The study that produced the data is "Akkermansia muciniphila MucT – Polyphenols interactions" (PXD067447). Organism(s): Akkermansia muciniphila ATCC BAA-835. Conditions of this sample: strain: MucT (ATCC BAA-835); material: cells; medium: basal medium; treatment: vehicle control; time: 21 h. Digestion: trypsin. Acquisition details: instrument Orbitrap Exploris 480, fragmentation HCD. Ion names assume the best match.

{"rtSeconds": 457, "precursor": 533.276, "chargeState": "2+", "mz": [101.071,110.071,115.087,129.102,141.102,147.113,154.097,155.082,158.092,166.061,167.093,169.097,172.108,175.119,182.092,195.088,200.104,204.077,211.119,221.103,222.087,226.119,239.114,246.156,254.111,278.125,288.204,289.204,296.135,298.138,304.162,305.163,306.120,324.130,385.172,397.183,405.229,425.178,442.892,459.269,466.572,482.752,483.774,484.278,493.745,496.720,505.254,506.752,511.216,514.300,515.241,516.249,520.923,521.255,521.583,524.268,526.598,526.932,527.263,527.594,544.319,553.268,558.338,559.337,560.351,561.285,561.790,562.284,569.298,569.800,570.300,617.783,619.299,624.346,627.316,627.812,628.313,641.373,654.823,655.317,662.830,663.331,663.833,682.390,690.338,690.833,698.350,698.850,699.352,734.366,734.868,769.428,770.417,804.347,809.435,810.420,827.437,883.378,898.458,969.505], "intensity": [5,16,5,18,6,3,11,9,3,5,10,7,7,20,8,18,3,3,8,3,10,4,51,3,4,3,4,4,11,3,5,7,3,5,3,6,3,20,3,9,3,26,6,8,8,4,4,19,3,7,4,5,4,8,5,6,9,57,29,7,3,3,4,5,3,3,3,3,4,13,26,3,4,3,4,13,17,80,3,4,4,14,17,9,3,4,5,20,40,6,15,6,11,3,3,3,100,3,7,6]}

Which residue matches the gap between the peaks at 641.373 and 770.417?
For a gap of 129.044, the match is glutamate (E), with residue mass 129.043.

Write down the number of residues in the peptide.
Residues: 11.

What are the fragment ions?
175.12 y1 +R, 246.16 y2 +A, 544.32 y6, 641.37 y7 +P, 770.42 y8 +E, 827.44 y9 +G, 482.75 y10 2+ +H, 239.11 b2 +TH, 296.14 b3 +G, 425.18 b4 +E, 158.09 y1-NH3, 624.35 y7-NH3, 221.10 b2-H2O, 278.13 b3-H2O, 211.12 a2, 397.18 a4, 524.27 p-H2O 2+, 226.12 int PGA, 306.12 int HGE-H2O, 324.13 int HGE, 110.07 imm. H

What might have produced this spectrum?
THGEPGAVAAR (firm)

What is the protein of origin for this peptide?
inorganic diphosphatase (Amuc_1225, B2URG5), residues 36 to 46.

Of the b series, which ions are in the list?
b2, b3 and b4.

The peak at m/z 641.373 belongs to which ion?
It is y7 at m/z 641.373: the last 7 residues (PGAVAAR), charge 1+.

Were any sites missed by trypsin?
Missed cleavages: none.